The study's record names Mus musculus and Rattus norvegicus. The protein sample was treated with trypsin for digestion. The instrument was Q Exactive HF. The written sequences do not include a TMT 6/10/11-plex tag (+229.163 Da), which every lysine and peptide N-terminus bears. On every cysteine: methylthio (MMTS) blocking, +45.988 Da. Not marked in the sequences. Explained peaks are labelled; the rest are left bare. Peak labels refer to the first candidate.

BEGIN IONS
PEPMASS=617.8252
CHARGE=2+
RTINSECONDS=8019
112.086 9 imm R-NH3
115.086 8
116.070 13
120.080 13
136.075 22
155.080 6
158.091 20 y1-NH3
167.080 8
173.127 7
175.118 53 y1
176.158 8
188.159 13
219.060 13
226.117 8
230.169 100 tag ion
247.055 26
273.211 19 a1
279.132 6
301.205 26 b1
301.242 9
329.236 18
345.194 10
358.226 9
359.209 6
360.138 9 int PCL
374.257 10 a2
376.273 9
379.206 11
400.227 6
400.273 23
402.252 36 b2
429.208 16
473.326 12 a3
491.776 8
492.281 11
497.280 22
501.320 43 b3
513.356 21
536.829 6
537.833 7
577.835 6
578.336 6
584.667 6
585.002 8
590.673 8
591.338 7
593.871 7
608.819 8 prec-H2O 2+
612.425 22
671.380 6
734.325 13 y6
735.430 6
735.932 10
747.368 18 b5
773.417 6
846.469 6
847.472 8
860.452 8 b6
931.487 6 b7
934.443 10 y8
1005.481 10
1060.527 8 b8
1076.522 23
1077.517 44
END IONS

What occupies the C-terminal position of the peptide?
Arginine, written R.

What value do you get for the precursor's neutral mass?
By the relation M = (m/z − 1.00728) × 2, M is 1233.636 Da.

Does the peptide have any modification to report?
No reportable modification.

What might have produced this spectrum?
ATVPCLAER
How sure: secure, 99%
Next best: none found

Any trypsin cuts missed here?
None present.

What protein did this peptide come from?
Interferon-induced GTP-binding protein Mx2 (Mx2, Q9WVP9, Mus musculus), residues 311 to 319; number of other genes with the same peptide: 4.

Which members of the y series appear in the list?
y1, y6 and y8.